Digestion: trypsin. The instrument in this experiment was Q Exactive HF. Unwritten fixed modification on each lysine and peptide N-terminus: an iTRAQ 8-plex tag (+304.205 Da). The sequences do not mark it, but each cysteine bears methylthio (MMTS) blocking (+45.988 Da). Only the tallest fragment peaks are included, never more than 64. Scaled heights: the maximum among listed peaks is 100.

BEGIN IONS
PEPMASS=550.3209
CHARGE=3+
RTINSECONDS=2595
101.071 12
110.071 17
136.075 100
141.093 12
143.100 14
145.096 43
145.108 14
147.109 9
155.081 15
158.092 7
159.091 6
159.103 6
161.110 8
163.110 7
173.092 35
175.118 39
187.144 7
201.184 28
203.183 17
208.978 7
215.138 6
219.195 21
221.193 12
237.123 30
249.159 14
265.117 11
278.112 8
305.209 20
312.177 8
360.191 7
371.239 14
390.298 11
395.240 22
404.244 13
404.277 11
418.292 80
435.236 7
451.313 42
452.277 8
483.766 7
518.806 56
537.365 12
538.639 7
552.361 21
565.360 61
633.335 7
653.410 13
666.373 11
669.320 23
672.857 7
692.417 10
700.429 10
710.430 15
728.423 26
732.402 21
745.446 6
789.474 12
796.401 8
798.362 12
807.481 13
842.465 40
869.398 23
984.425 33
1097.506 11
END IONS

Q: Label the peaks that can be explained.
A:
mz,ion
451.313,y1 +K
552.361,y2 +T
653.410,y3 +T
710.430,y4 +G
807.481,y5 +P
404.244,y5^2+
418.292,b1 +I
565.360,b2 +F
728.423,b3 +Y
842.465,b4 +N
692.417,y4-H2O
789.474,y5-H2O
395.240,y5-H2O^2+
390.298,a1
537.365,a2
700.429,a3
155.081,int. PG
278.112,int. YN
136.075,imm(Y)
305.209,cleaved tag

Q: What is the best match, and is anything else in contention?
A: IFYNPGTTK (confident)

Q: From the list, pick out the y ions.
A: y1, y2, y3, y4 and y5.